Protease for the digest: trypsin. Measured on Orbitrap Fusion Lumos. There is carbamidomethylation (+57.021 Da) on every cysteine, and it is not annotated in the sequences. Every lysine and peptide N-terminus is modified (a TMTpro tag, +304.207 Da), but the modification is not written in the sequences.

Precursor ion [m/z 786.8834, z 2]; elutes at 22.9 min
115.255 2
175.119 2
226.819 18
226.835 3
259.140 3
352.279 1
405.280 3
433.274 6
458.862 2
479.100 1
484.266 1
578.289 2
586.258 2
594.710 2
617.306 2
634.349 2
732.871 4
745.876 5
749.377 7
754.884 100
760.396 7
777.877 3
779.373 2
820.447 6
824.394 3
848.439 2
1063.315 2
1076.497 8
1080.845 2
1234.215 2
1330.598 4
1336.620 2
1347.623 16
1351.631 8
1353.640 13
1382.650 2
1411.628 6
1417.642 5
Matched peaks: 175.119 -> y1+ | 578.289 -> y5+ | 824.394 -> y7+ | 433.274 -> b1+ | 634.349 -> b4+ | 749.377 -> b5+ | 848.439 -> b6+ | 259.140 -> y2-NH3+ | 760.396 -> y7-CH4SO+ | 1076.497 -> y11-CH4SO+ | 405.280 -> a1+ | 820.447 -> a6+ | 754.884 -> precursor-CH4SO++ | 777.877 -> precursor-H2O++
Match: QGGSDVM(+15.99)SNTTR (confidence 0.90)
Mods: oxidation on M7
Formula: C55[13C]7H106N18[15N]2O25S
Theoretical neutral mass: 1571.7534 Da
Precursor mass error: -0.7 ppm
Matched intensity: 59%
Bonds covered: 6 of 11
Measured neutral mass: 1571.752 Da
Stretches of unproven order: G2-S4, S8-T11